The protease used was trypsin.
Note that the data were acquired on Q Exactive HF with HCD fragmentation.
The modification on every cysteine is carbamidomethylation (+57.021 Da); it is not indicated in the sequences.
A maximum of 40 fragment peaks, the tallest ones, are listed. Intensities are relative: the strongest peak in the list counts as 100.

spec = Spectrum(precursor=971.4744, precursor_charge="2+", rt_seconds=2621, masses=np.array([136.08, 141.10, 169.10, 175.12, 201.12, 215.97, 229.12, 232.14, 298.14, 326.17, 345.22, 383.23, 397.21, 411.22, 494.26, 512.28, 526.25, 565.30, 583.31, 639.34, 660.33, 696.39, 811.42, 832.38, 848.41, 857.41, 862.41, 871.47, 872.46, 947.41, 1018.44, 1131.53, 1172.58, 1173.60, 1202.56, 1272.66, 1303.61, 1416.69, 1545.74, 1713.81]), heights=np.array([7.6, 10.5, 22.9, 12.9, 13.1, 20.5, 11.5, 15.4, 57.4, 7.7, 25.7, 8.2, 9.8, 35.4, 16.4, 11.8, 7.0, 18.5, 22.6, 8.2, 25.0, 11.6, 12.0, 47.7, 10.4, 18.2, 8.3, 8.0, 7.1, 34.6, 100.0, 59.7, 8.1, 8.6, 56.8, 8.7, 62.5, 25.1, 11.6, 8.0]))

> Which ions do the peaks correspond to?
175.12 y1 +R
232.14 y2 +G
345.22 y3 +I
660.33 y6 +AED
832.38 y8 +GD
947.41 y9 +D
1018.44 y10 +A
1131.53 y11 +I
1202.56 y12 +A
1303.61 y13 +T
1416.69 y14 +L
1545.74 y15 +E
857.41 y17++ +PA
229.12 b2 +VE
326.17 b3 +P
397.21 b4 +A
526.25 b5 +E
639.34 b6 +L
811.42 b8 +TA
848.41 y17-H2O++
201.12 a2
141.10 internal PA-CO
169.10 internal PA
298.14 internal EPA
411.22 internal PAEL
583.31 internal PAELTA

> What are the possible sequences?
- VEPAELTAIADGDAEDIGR | 99%

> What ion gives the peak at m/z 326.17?
The peak at m/z 326.17 belongs to b3, i.e. the first 3 residues (VEP), charge 1+.

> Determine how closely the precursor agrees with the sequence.
The calculated value is m/z 971.4736, and the resulting error is +0.8 ppm.

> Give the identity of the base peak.
That peak, m/z 1018.44, is y10: the last 10 residues (ADGDAEDIGR), charge 1+.